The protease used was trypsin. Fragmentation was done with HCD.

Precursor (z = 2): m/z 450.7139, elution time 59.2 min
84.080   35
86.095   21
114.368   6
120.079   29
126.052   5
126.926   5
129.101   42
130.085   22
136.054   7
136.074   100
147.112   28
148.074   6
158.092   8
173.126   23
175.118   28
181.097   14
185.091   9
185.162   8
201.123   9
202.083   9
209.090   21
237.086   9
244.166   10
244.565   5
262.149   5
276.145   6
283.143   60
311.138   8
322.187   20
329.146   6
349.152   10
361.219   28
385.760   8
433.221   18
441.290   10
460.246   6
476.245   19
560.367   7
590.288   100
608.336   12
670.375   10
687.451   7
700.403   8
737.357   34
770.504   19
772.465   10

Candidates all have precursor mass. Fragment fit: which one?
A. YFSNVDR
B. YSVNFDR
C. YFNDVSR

C

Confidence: firm
Annotated peaks:
| m/z | ion |
|---|---|
| 175.118 | y1+ |
| 262.149 | y2+ |
| 361.219 | y3+ |
| 476.245 | y4+ |
| 590.288 | y5+ |
| 737.357 | y6+ |
| 311.138 | b2+ |
| 158.092 | y1-NH3+ |
| 283.143 | a2+ |
| 329.146 | internal-NDV |
| 120.079 | Imm-F |
| 136.074 | Imm-Y |